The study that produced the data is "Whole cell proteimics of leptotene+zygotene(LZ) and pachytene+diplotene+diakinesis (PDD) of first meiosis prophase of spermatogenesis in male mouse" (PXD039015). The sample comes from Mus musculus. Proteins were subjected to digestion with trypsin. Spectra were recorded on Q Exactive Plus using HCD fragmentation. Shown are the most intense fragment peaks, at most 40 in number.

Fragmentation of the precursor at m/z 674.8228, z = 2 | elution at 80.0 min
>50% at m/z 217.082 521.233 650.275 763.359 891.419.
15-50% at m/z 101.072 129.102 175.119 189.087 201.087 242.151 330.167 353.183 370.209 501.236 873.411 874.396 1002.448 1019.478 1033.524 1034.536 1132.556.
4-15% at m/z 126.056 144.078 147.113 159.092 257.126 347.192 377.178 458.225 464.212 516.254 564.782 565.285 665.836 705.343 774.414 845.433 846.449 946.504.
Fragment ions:
175.119 y1+ +R
377.178 y3+ +SD
464.212 y4+ +S
521.233 y5+ +G
650.275 y6+ +E
763.359 y7+ +L
891.419 y8+ +Q
1019.478 y9+ +Q
1132.556 y10+ +L
217.082 b2+ +SE
330.167 b3+ +L
458.225 b4+ +Q
873.411 y8-H2O+
874.396 y8-NH3+
1002.448 y9-NH3+
501.236 y9-H2O++
189.087 a2+
242.151 LQ internal
257.126 QQ internal
370.209 LQQ internal
101.072 imm(Q)
Candidates, best first:
* SELQQLEGSSDR, 0.99
Elemental formula: C53H89N17O24
Theoretical neutral mass: 1347.6266 Da
Precursor error: +3.3 ppm
Intensity explained: 74%
Bonds covered: 9 of 11
Organism: Mus musculus
Measured neutral mass: 1347.631 Da